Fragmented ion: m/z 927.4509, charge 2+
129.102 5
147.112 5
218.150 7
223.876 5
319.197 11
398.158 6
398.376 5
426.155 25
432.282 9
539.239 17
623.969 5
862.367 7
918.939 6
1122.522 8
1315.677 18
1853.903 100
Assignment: C[+57.0215]GAHLGHEFIGENLTAK (confidence 99%)
Modifications: carbamidomethylation on C1
Formula: C80H124N24O25S
Error: -1.0 ppm
Explained intensity: 94%
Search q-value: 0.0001
Protein: Methionine sulfoxide reductase B (msrB2, A0A060HHJ0)
Residues: 103-119
Protein's organism: Nitrososphaera viennensis
Observed mass: 1852.887 Da
Stretches of unproven order: C1-H4, G6-E8, F9-I10, G11-N13
Peak identities: [(147.112, "y1"), (218.150, "y2"), (319.197, "y3"), (432.282, "y4"), (1315.677, "y12"), (426.155, "b4"), (539.239, "b5"), (862.367, "b8"), (1122.522, "b10"), (129.102, "y1-H2O"), (398.158, "a4"), (918.939, "prec-NH3++"), (1853.903, "prec")]

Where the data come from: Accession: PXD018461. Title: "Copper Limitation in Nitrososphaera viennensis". Organism(s): Nitrososphaera viennensis EN76. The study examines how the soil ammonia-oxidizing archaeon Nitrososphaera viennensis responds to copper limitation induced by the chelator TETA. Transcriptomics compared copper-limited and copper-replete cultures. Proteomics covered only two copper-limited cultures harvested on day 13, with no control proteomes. Sample details: strain: EN76; material: cells; treatment: copper limitation (TETA chelator); time: 13 days; extract: TRIzol protein extract. The protease used was trypsin. The instrument was Q Exactive Plus. Where isotope peaks gave a fragment's charge, it was converted to its singly charged m/z.